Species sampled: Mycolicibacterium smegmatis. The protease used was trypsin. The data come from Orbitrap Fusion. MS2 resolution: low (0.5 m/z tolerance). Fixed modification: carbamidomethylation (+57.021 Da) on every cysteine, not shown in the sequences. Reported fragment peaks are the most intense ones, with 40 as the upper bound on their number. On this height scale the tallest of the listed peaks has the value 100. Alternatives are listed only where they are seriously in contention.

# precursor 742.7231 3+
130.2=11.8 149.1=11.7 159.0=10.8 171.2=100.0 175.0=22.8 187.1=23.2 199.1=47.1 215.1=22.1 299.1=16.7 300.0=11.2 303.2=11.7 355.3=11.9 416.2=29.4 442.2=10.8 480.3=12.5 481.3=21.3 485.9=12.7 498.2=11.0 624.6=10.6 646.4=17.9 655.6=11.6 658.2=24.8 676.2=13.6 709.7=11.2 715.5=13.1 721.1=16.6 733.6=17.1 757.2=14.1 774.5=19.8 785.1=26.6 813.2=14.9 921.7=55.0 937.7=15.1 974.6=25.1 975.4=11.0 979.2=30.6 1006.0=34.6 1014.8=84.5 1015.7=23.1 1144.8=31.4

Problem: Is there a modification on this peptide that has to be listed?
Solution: No modifications to list.

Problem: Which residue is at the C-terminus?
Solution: K (lysine).

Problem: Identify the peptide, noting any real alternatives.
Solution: VVADCLGETHGLTVQTEIRK
Estimated probability: 0.99
Close rivals: none found

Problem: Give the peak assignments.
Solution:
303.2 → y2
416.2 → y3
646.4 → y5
774.5 → y6
974.6 → y8
1144.8 → y10
785.1 → y14^2
921.7 → y16^2
979.2 → y17^2
1014.8 → y18^2
709.7 → y19^3
199.1 → b2
658.2 → b6
715.5 → b7
130.2 → y1-NH3
171.2 → a2
975.4 → y8 13C